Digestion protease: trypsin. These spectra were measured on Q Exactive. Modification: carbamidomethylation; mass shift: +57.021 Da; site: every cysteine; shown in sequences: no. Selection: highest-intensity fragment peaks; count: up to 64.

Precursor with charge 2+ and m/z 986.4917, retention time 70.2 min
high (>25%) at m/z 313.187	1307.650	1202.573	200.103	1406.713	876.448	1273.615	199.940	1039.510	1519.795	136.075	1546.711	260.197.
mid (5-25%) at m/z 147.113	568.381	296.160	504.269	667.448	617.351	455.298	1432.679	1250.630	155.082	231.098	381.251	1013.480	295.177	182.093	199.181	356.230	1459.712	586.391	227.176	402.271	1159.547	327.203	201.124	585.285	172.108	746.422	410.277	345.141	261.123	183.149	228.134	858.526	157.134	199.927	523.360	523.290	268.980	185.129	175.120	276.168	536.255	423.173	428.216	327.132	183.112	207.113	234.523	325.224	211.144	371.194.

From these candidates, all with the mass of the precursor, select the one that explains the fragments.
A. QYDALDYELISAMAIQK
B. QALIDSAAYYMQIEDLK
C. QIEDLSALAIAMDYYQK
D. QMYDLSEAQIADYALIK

The answer is QALIDSAAYYMQIEDLK, option B.

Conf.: confident, 99%
Matched peaks: 136.075 [Y immonium] | 147.113 [y1] | 157.134 [internal-AL-CO] | 172.108 [a2] | 182.093 [b2-H2O] | 185.129 [internal-AL] | 199.181 [internal-LI-CO] | 200.103 [b2] | 227.176 [internal-LI] | 260.197 [y2] | 295.177 [b3-H2O] | 296.160 [b3-NH3] | 313.187 [b3] | 327.132 [internal-YY] | 345.141 [internal-DSAA] | 371.194 [internal-QIE] | 423.173 [internal-YMQ] | 504.269 [y4] | 523.290 [b5-H2O] | 536.255 [internal-YMQI] | 617.351 [y5] | 876.448 [y7] | 1039.510 [y8] | 1202.573 [y9] | 1273.615 [y10] | 1546.711 [y13]